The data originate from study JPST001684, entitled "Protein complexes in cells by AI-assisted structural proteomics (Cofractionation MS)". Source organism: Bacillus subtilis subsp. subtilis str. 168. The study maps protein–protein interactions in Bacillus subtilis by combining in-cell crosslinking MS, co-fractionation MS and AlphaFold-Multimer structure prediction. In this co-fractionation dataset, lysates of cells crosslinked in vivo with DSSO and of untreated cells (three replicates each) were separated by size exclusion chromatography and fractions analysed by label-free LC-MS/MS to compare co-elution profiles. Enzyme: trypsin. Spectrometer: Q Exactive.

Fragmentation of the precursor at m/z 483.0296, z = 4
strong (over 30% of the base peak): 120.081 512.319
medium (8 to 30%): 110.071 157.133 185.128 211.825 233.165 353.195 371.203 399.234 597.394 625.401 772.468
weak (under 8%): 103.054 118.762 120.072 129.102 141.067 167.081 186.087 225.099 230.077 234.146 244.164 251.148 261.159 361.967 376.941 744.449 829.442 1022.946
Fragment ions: 120.081 -> imm F | 512.319 -> b4 | 233.165 -> int. LF-CO | 625.401 -> b5 | 399.234 -> b3 | 371.203 -> y3 | 157.133 -> int. LA-CO | 110.071 -> imm H | 185.128 -> int. LA | 772.468 -> b6 | 353.195 -> y3-H2O | 261.159 -> int. LF | 744.449 -> y6 | 225.099 -> int. HS | 234.146 -> y2 | 129.102 -> y1-H2O | 251.148 -> int. IH | 230.077 -> int. ND | 186.087 -> int. AN
Ranking: {"RLELLFLANDFLIHSK": "fairly high"}
Bonds covered: 7 of 15; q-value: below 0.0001; Source protein: Uncharacterized protein YgxA (ygxA, Q04385); Position in protein: 203-218; Taxon: Bacillus subtilis; Order taken from the database: R1-E3, L7-D10, F11-I13, S15-K16